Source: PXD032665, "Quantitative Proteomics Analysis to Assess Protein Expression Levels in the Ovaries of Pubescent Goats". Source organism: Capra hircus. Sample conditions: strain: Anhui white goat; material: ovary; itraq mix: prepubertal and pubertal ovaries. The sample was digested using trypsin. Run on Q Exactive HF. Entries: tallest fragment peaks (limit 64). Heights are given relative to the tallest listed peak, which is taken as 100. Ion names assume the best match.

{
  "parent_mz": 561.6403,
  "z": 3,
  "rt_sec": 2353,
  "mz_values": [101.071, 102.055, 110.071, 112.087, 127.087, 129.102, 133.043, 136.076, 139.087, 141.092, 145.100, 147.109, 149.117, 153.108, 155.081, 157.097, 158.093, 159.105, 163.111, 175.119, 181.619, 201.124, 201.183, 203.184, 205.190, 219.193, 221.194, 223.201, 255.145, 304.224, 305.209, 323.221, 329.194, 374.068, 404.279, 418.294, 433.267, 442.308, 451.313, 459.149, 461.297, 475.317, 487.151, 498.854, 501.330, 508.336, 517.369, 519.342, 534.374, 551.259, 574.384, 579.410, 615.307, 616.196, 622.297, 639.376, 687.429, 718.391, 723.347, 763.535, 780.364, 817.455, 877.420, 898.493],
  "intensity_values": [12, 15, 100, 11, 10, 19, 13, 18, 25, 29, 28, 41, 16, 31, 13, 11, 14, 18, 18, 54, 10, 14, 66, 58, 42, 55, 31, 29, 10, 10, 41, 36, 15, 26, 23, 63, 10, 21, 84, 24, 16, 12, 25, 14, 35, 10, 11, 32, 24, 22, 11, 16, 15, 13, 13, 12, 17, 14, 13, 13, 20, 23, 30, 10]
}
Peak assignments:
mz,ion
112.087,immonium R-NH3
158.093,y1-NH3+
175.119,y1+
418.294,b1+
501.330,b2-H2O+
519.342,b2+
551.259,y5+
622.297,y6+
687.429,b4-H2O+
723.347,y7+
780.364,y8+
877.420,y9+
Candidate sequences:
#1 [iTRAQ8plex]-LTVSTPGTAGFGDR (confident, 99%)
Formula: C66[13C]7H119N20[15N]O24; Monoisotopic mass: 1681.8942 Da; Precursor error: +2.9 ppm; Bond coverage: 8 of 13; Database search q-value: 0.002; Measured neutral mass: 1681.899 Da; Order taken from the database: V3-T5, G10-D13